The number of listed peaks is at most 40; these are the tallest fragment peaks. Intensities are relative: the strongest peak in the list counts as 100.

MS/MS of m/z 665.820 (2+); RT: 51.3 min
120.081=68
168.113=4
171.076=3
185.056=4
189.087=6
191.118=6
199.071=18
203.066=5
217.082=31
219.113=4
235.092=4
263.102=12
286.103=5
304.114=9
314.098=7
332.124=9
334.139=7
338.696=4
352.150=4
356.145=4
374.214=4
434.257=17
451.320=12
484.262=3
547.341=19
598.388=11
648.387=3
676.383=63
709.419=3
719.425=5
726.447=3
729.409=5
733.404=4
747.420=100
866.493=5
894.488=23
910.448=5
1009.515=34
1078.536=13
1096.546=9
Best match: [TMTpro]-EIEAFDSES
Estimated confidence: confident, 99%
Calculated monoisotopic mass: 1329.6261 Da | Cleavages seen: 7 of 8 | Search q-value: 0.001 | Source protein: Serine/threonine-protein kinase TAO1 (Taok1, Q5F2E8) | Cleavage: one end was not made by the enzyme | Order not shown by the fragments: E8-S9
Explained peaks:
120.081 immonium F
185.056 DS-H2O internal
191.118 AF-CO internal
203.066 DS internal
217.082 y2-H2O
219.113 AF internal
235.092 y2
263.102 FD internal
304.114 y3-H2O
334.139 AFD internal
434.257 b1
547.341 b2
648.387 a3
676.383 b3
719.425 a4
729.409 b4-H2O
747.420 b4
866.493 a5
894.488 b5
1009.515 b6
1078.536 b7-H2O
1096.546 b7

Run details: The sample originates from Mus musculus. Conditions of this sample: extract: streptavidin-enriched biotinylated proteins; fraction: fraction 1. The enzyme used for digestion was trypsin. Fragmentation by HCD.